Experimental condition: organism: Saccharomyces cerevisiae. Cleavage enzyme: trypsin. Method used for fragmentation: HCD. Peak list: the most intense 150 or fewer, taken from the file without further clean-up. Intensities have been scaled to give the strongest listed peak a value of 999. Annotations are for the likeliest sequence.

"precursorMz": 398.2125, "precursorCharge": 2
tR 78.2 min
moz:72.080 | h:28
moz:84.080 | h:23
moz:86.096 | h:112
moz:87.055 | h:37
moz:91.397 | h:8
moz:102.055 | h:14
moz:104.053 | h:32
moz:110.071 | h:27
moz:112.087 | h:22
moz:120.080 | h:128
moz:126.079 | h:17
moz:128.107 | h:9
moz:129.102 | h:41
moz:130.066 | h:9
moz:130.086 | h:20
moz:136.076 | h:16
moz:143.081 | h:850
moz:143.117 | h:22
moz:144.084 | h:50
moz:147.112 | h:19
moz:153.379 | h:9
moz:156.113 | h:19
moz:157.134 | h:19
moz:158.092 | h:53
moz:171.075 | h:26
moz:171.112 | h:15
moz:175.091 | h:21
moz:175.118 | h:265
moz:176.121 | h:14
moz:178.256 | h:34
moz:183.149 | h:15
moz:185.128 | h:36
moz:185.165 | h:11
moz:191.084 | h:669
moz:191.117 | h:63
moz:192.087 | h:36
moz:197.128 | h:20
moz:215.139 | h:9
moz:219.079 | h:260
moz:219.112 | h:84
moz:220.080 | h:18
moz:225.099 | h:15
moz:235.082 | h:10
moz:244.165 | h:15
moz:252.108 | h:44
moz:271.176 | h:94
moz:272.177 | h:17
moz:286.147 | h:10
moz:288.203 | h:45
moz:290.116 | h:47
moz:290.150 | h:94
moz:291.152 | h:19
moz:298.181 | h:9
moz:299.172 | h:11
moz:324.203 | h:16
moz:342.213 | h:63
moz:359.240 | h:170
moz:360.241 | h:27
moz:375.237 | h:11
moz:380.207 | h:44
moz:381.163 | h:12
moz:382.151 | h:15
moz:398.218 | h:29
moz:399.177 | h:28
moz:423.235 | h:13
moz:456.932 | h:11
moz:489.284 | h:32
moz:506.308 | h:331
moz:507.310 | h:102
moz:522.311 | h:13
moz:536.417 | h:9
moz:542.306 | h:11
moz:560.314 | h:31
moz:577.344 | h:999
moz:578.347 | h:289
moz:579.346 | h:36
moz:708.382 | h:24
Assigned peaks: 175.118 is y1; 288.203 is y2; 359.240 is y3; 506.308 is y4; 577.344 is y5; 708.382 is y6; 219.079 is b2; 290.116 is b3; 158.092 is y1-NH3; 271.176 is y2-NH3; 342.213 is y3-NH3; 489.284 is y4-NH3; 560.314 is y5-NH3; 191.084 is a2; 157.134 is internal AL-CO; 185.128 is internal AL; 191.117 is internal AF-CO; 219.112 is internal AF; 290.150 is internal AFA; 86.096 is imm L/I; 104.053 is imm M; 112.087 is imm R-NH3; 120.080 is imm F; 176.121 is y1 M+1; 192.087 is a2 M+1; 220.080 is b2 M+1; 272.177 is y2-NH3 M+1; 291.152 is internal AFA M+1; 360.241 is y3 M+1; 507.310 is y4 M+1; 578.347 is y5 M+1; 579.346 is y5 M+2
Shortlist:
  SMAFALR (prob. 0.99)
Mods: none
Molecular formula: C35H58N10O9S
Precursor mass error: -0.6 ppm
Explained intensity: 71%
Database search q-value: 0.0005
Order taken from the database: none